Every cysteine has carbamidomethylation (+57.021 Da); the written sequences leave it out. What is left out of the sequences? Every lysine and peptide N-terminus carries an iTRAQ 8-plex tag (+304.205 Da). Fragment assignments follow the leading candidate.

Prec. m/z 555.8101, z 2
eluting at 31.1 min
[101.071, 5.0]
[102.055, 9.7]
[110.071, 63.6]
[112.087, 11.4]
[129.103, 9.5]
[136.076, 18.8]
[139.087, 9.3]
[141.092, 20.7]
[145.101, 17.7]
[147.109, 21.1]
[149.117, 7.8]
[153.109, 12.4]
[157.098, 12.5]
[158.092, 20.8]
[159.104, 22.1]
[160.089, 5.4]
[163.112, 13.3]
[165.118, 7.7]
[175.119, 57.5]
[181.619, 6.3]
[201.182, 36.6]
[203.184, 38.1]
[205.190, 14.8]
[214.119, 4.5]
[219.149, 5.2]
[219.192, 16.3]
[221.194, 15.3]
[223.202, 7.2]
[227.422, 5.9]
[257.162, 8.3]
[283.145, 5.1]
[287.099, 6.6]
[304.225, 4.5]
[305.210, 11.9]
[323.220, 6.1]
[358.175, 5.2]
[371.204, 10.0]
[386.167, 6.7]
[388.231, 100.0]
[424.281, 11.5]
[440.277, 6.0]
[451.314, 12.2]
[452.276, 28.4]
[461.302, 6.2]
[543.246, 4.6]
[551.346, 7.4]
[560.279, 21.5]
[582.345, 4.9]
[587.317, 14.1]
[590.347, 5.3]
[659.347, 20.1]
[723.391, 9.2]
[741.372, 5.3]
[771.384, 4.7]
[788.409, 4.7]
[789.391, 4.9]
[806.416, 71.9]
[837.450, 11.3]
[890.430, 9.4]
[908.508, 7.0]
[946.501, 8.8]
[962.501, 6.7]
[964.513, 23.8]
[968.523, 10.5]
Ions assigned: [(112.087, "immonium R-NH3"), (158.092, "y(1)-NH3"), (175.119, "y(1)"), (214.119, "GGV internal"), (257.162, "y(2)-NH3"), (287.099, "GDGG internal"), (305.210, "intact tag"), (371.204, "y(4)-NH3"), (388.231, "y(4)"), (424.281, "a(1)"), (452.276, "b(1)"), (543.246, "y(6)-NH3"), (551.346, "b(2)"), (560.279, "y(6)"), (659.347, "y(7)"), (723.391, "b(4)"), (837.450, "b(6)")]
Peptide call: FVGDGGVR (95%)
Formula: C42[13C]7H79N14[15N]O14
Mass error: -7.2 ppm
Bonds covered: 5 of 7
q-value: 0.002
Precursor neutral mass: 1109.606 Da
Stretches of unproven order: G3-D4

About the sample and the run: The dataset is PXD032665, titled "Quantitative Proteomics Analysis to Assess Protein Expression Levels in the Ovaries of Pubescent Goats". The sample was prepared from Capra hircus. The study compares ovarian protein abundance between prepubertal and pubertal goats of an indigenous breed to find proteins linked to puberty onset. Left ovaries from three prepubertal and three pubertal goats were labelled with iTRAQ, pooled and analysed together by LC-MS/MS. Conditions of this sample: strain: Anhui white goat; material: ovary; itraq mix: prepubertal and pubertal ovaries. Protease for the digest: trypsin. Tandem mass spectra were obtained on Q Exactive HF.